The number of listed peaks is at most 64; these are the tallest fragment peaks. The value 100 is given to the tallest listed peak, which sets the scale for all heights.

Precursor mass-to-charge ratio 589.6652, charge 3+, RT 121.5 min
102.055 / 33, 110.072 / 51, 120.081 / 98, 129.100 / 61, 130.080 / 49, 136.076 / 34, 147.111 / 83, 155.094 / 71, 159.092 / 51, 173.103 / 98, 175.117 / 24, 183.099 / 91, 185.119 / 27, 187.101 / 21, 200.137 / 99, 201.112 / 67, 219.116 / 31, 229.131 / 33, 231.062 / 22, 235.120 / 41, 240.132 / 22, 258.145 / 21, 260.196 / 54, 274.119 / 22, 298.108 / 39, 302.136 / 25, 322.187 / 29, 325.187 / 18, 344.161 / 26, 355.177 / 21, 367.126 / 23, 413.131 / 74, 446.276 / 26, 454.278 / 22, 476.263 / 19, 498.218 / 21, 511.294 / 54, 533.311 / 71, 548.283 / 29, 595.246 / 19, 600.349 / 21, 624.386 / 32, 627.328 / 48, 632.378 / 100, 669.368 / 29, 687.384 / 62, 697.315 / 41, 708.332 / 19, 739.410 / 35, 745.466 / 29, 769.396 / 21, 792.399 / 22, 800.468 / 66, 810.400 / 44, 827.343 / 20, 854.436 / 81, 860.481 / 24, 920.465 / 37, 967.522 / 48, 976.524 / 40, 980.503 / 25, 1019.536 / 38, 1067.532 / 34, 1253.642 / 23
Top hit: KPLNFSILDDIGHGIK (0.99)
Modified residues: none
Calculated mass: 1765.9727 Da
Bond coverage: 10 of 15
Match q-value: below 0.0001
From protein: ABI family member 3 (ABI3, A0A8V0ZXU1)
Residues: 137-152
Species: Gallus gallus
Order taken from the database: K1-F5, H13-G14
Fragment assignments: 147.111 = y1 | 260.196 = y2 | 454.278 = y4 | 511.294 = y5 | 624.386 = y6 | 739.410 = y7 | 854.436 = y8 | 967.522 = y9 | 600.349 = b5 | 687.384 = b6 | 800.468 = b7 | 669.368 = b6-H2O | 325.187 = internal-PLN | 110.072 = immonium H | 120.081 = immonium F

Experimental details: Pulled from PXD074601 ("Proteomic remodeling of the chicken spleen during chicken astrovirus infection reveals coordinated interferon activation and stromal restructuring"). The biological material was derived from Gallus gallus. Experimental condition: strain: specific-pathogen-free White Leghorn; material: spleen; time: 4 days post-infection. The digestion used trypsin. Measurements were performed with Q Exactive as the instrument.